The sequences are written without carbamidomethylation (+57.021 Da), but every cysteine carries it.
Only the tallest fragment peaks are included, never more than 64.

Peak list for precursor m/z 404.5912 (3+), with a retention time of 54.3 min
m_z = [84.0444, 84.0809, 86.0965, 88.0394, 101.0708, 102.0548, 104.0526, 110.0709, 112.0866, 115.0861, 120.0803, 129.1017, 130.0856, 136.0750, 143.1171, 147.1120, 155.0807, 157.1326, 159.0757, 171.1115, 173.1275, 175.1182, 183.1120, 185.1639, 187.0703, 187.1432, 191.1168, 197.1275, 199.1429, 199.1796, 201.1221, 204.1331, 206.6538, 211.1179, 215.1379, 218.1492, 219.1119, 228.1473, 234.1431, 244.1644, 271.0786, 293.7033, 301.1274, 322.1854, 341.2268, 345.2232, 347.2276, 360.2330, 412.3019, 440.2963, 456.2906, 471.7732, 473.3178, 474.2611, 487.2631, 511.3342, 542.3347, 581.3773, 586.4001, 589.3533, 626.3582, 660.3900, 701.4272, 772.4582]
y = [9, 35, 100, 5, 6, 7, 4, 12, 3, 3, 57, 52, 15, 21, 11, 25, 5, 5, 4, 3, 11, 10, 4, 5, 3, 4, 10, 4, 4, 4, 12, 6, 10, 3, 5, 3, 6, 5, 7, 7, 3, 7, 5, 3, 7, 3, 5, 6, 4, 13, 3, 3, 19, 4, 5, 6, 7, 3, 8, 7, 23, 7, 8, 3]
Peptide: ARLVADLIRGK (confidence 0.99)
PTMs: none; Theoretical neutral mass: 1210.7510 Da; Intensity explained: 53%; Cleavages seen: 9 of 10; Observed mass: 1210.752 Da; Order taken from the database: A1-R2
Explained peaks: 84.0809 [immonium K-NH3], 86.0965 [immonium L/I], 88.0394 [immonium D], 112.0866 [immonium R-NH3], 129.1017 [y1-H2O+], 130.0856 [y1-NH3+], 147.1120 [y1+], 204.1331 [y2+], 211.1179 [b2-NH3+], 228.1473 [b2+], 293.7033 [y5++], 341.2268 [b3+], 360.2330 [y3+], 412.3019 [a4+], 440.2963 [b4+], 456.2906 [y4-NH3+], 473.3178 [y4+], 511.3342 [b5+], 586.4001 [y5+], 626.3582 [b6+], 701.4272 [y6+], 772.4582 [y7+]

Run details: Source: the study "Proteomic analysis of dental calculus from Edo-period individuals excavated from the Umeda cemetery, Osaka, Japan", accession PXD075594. Sample conditions: organism: Homo sapiens; material: dental calculus (archaeological). Protein cleavage by trypsin. Acquisition details: instrument Q Exactive Plus, fragmentation HCD.